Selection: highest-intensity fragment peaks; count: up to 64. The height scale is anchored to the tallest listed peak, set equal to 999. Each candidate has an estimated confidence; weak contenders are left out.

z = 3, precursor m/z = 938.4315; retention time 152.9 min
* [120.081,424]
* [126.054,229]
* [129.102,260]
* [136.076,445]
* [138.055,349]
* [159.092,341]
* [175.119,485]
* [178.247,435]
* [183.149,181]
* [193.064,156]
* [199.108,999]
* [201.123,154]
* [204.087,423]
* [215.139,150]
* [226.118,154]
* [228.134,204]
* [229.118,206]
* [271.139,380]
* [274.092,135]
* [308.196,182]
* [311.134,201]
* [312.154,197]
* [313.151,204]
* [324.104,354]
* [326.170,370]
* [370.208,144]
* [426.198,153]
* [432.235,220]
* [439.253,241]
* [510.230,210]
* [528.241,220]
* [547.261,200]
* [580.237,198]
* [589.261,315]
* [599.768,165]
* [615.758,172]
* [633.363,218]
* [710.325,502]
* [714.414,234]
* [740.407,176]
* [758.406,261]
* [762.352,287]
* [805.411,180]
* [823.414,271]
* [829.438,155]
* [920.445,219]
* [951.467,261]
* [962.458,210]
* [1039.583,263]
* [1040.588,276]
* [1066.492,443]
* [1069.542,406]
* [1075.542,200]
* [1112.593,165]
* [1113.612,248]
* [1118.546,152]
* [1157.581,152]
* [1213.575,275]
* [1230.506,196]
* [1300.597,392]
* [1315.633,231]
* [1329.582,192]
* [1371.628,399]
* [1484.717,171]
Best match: EAQQAC(cam)LDQDAVIASFDQLYDAWR, 0.99
PTMs: carbamidomethylation on C6
Monoisotopic mass: 2812.2763 Da
Precursor error: -1.3 ppm
From protein: Hyaluronan and proteoglycan link protein 1 (HAPLN1, P10915)
Species: Homo sapiens
Observed mass: 2812.273 Da
Termini: one end was not made by the enzyme
Peaks accounted for:
  175.119 y1
  432.235 y3
  547.261 y4
  710.325 y5
  823.414 y6
  951.467 y7
  1066.492 y8
  1300.597 y10
  1371.628 y11
  1484.717 y12
  528.241 b5
  1230.506 b11
  1329.582 b12
  311.134 b3-H2O
  510.230 b5-H2O
  120.081 F immonium
  136.076 Y immonium
  159.092 W immonium

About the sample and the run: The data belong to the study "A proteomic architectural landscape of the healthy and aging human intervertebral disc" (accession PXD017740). The sample originates from Homo sapiens. Sample conditions: material: intervertebral disc; extract: 4M guanidine hydrochloride extract, tryptic peptides; fraction: high pH reversed-phase fraction 2. The peptides come from proteins digested with trypsin. Acquisition: HCD on Orbitrap Fusion Lumos.